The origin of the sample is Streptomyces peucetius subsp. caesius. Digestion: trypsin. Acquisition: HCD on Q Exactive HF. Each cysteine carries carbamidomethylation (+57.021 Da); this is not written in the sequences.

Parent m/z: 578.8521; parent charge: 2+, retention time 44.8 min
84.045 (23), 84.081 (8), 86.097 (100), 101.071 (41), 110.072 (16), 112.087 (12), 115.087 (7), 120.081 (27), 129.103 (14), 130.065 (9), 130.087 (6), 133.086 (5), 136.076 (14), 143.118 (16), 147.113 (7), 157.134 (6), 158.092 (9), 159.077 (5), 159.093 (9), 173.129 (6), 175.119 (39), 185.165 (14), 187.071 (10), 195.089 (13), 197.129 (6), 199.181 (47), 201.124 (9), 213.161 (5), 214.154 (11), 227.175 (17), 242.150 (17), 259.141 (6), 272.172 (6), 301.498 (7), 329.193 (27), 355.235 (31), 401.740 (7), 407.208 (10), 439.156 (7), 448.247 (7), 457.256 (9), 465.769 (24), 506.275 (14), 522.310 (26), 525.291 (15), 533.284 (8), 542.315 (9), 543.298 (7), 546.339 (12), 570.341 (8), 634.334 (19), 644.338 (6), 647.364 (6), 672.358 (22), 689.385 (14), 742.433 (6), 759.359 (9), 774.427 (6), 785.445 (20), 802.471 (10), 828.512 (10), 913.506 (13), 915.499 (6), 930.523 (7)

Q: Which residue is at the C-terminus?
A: R = arginine.

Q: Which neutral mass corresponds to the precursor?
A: First m/z − 1.00728, then × 2: 1155.690 Da.

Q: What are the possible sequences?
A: LLQLFGRPGR
Estimated probability: 0.99

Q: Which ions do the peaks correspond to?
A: {"imm. Q-NH3": 84.045, "imm. L/I": 86.097, "imm. Q": 101.071, "imm. R-NH3": 112.087, "imm. F": 120.081, "y(1)-NH3+": 158.092, "y(1)+": 175.119, "a(2)+": 199.181, "int. LQ-CO": 214.154, "b(2)+": 227.175, "int. LQ": 242.150, "y(3)+": 329.193, "b(3)+": 355.235, "y(7)++": 401.740, "y(8)-NH3++": 457.256, "y(8)++": 465.769, "y(9)++": 522.310, "y(5)-NH3+": 525.291, "y(5)+": 542.315, "parent-NH3++": 570.341, "y(6)-NH3+": 672.358, "y(6)+": 689.385, "y(7)-NH3+": 785.445, "y(7)+": 802.471, "b(7)+": 828.512, "y(8)-NH3+": 913.506, "y(8)+": 930.523}